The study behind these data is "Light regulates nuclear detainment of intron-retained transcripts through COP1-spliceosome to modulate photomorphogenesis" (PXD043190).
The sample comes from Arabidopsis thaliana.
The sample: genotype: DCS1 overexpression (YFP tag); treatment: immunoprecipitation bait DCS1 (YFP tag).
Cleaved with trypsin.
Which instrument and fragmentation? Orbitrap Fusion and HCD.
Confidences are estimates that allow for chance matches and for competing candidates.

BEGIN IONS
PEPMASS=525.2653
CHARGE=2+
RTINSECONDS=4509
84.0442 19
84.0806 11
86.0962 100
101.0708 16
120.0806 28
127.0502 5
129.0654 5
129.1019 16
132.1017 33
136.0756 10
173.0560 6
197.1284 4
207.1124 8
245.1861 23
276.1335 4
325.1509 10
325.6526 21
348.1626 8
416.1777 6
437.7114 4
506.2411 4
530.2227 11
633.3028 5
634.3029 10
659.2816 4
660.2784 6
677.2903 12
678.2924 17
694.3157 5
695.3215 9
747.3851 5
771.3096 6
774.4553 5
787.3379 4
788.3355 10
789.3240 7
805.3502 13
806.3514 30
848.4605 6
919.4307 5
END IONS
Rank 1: GDKDGGFQLL
Estimated confidence: high
Modified residues: none
Chemical formula: C46H72N12O16
Theoretical neutral mass: 1048.5189 Da
Mass error: -2.7 ppm
Matched intensity: 57%
Bonds covered: 6 of 9
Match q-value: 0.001
Precursor neutral mass: 1048.516 Da
Specificity: one end was not made by the enzyme
Residues whose order the peaks leave open: G1-D2, K3-D4
Assignments:
m/z 84.0442: imm Q-NH3
m/z 84.0806: imm K-NH3
m/z 86.0962: imm L/I
m/z 101.0708: imm Q
m/z 120.0806: imm F
m/z 132.1017: y1
m/z 173.0560: b2
m/z 245.1861: y2
m/z 276.1335: internal FQ
m/z 416.1777: b4
m/z 530.2227: b6
m/z 659.2816: b7-H2O
m/z 677.2903: b7
m/z 787.3379: b8-H2O
m/z 805.3502: b8